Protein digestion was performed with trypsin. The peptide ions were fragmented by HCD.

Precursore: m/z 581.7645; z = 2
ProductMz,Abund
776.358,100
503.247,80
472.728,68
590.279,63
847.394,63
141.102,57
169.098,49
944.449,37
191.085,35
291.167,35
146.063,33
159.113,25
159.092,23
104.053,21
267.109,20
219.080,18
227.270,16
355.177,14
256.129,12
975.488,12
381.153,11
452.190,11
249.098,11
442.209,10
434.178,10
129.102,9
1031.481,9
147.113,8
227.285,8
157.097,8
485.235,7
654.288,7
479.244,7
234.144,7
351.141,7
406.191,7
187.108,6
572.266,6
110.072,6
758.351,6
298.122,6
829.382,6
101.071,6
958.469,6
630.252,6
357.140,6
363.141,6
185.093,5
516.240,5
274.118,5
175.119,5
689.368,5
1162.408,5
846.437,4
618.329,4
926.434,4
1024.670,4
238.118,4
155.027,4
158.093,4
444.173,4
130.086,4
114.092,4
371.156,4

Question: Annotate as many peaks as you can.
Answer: 147.11: y1 +K | 234.14: y2 +S | 291.17: y3 +G | 406.19: y4 +D | 503.25: y5 +P | 590.28: y6 +S | 776.36: y7 +W | 847.39: y8 +A | 944.45: y9 +P | 472.73: y9^2 | 1031.48: y10 +S | 516.24: y10^2 | 219.08: b2 +MS | 129.10: y1-H2O | 130.09: y1-NH3 | 485.24: y5-H2O | 572.27: y6-H2O | 758.35: y7-H2O | 829.38: y8-H2O | 926.43: y9-H2O | 298.12: b3-H2O | 191.09: a2 | 141.10: PA-CO internal | 157.10: SP-CO internal | 169.10: PA internal | 185.09: SP internal | 238.12: SPA-H2O internal | 256.13: SPA internal | 274.12: WS internal | 355.18: PAW internal | 357.14: SPDG internal | 442.21: SPAW internal | 654.29: PAWSPD internal | 104.05: imm M | 159.09: imm W

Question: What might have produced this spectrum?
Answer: MSPAWSPDGSK [very high, 99%]

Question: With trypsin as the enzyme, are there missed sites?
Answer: Missed cleavages: none.